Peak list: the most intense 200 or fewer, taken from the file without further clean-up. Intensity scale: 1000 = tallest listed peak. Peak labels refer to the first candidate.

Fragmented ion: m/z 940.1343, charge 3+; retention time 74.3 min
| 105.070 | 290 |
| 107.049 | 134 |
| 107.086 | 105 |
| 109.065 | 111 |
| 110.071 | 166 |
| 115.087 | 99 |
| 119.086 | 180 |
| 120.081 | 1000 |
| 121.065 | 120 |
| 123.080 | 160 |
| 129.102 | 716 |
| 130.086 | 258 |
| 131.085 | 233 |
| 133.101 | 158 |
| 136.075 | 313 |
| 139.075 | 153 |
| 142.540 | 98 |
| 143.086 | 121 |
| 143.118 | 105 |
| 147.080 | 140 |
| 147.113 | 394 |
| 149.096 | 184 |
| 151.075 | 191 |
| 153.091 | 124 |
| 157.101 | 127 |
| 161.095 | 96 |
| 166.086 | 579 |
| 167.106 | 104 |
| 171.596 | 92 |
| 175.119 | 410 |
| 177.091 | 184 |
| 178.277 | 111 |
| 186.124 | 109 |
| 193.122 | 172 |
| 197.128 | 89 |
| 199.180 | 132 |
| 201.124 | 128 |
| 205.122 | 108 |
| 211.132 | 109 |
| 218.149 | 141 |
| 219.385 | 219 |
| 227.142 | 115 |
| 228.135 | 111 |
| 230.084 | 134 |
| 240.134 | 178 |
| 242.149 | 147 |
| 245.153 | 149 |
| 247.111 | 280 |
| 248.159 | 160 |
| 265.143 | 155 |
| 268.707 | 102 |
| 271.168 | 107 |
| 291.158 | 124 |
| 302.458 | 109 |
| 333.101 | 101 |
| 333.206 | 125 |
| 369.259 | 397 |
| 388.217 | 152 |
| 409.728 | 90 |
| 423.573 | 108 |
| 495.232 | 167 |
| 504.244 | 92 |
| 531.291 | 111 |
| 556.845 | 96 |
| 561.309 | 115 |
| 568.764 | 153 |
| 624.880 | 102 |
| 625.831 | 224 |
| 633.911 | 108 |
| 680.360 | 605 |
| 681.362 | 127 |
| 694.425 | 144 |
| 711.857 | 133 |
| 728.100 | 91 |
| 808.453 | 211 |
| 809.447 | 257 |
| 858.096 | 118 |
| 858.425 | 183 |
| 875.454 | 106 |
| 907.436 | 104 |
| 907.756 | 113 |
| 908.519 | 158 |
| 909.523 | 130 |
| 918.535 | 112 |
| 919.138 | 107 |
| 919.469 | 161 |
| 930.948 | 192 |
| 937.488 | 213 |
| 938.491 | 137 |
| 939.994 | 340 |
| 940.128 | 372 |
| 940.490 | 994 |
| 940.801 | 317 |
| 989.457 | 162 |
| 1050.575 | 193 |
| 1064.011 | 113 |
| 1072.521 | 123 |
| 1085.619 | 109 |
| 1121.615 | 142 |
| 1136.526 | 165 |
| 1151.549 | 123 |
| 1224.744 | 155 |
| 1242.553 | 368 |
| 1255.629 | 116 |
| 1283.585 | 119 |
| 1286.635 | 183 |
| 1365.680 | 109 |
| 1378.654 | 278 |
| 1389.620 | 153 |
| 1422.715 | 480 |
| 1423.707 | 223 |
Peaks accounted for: 120.08 immonium F | 129.10 y1-H2O | 130.09 y1-NH3 | 136.08 immonium Y | 147.11 y1 | 247.11 b2 | 248.16 y2 | 495.23 b9^2+ | 531.29 b5 | 561.31 y10^2+ | 568.76 b10^2+ | 625.83 y11^2+ | 680.36 y6 | 681.36 y6 isotope | 711.86 y13^2+ | 808.45 y7 | 858.10 y23^3+ | 858.43 y23^3+ isotope | 937.49 y8 | 938.49 y8 isotope | 940.13 precursor^3+ | 989.46 b9 | 1050.58 y9 | 1072.52 b10-CH4SO | 1121.62 y10 | 1136.53 b10 | 1283.59 b11 | 1286.64 y23^2+ | 1365.68 y12 | 1378.65 b12-H2O | 1422.72 y13 | 1423.71 y13 isotope
Match: VM(+15.99)KGVDDLDFFIGDEAIEKPTYATK (confidence 99%)
Modifications: oxidation on M2; Calculated mass: 2817.3783 Da; Precursor mass error: +1.0 ppm; Bond coverage: 15 of 24; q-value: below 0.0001; Source protein: Actin-related protein 3 (ACTR3, P61158); Position in protein: 51-75

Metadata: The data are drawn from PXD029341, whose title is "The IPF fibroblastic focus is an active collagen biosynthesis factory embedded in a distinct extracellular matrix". This one is from Homo sapiens. Sample details: material: lung tissue, laser capture microdissected; clinical group: non-fibrotic control. Proteolysis was carried out with trypsin. The mass spectrometer used was Q Exactive HF, with HCD as the fragmentation method.